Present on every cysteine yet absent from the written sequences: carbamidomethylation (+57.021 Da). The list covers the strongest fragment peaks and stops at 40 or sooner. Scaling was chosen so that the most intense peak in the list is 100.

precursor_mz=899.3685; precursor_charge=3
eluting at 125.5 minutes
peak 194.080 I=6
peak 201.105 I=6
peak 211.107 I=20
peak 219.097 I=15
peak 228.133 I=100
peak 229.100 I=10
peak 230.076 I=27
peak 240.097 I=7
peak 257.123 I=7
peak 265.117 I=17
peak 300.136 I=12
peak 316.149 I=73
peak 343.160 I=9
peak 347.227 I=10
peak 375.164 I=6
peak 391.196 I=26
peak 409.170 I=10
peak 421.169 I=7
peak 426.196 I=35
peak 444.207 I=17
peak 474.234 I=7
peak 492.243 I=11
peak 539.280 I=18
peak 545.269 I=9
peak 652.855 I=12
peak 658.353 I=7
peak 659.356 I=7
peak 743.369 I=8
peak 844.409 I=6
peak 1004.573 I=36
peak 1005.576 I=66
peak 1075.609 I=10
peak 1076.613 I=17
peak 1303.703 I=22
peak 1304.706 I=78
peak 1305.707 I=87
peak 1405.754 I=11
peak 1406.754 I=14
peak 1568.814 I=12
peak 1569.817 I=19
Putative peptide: DNLTLWTSDSCQADGEDSEQQPAE
Posterior probability: 90%
Molecular formula: C108H162N30O49S
Calculated monoisotopic mass: 2695.0828 Da
Matched intensity: 24%
Backbone bonds with an ion: 7 of 23
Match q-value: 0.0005
From protein: 14-3-3 domain-containing protein (ywhaz, A0A671TNW1)
Residues: 224-247
Measured neutral mass: 2695.084 Da
Peak identities:
peak 194.080 I=6 (none)
peak 201.105 I=6 (none)
peak 211.107 I=20 (none)
peak 219.097 I=15 (y(2))
peak 228.133 I=100 (none)
peak 229.100 I=10 (none)
peak 230.076 I=27 (b(2))
peak 240.097 I=7 (none)
peak 257.123 I=7 (none)
peak 265.117 I=17 (none)
peak 300.136 I=12 (none)
peak 316.149 I=73 (y(3))
peak 343.160 I=9 (b(3))
peak 347.227 I=10 (none)
peak 375.164 I=6 (internal WTS)
peak 391.196 I=26 (none)
peak 409.170 I=10 (none)
peak 421.169 I=7 (none)
peak 426.196 I=35 (b(4)-H2O)
peak 444.207 I=17 (b(4))
peak 474.234 I=7 (none)
peak 492.243 I=11 (none)
peak 539.280 I=18 (b(5)-H2O)
peak 545.269 I=9 (none)
peak 652.855 I=12 (none)
peak 658.353 I=7 (none)
peak 659.356 I=7 (none)
peak 743.369 I=8 (b(6))
peak 844.409 I=6 (b(7))
peak 1004.573 I=36 (none)
peak 1005.576 I=66 (none)
peak 1075.609 I=10 (none)
peak 1076.613 I=17 (none)
peak 1303.703 I=22 (none)
peak 1304.706 I=78 (none)
peak 1305.707 I=87 (none)
peak 1405.754 I=11 (none)
peak 1406.754 I=14 (none)
peak 1568.814 I=12 (none)
peak 1569.817 I=19 (none)
Another precursor seems to contribute: VQYTPMAPGNYLISIK, 2+, precursor 897.98. Ions: 228.133 b(2); 347.227 y(3); 391.196 b(3); 492.243 b(4); 1004.573 y(9); 1075.609 y(10); 1303.703 y(12)

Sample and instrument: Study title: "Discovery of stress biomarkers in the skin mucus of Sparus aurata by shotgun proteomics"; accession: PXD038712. The sample derives from Sparus aurata. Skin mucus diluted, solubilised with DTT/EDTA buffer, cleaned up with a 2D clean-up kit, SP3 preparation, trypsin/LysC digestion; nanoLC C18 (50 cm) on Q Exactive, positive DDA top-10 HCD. Protease: trypsin. MS used: Q Exactive.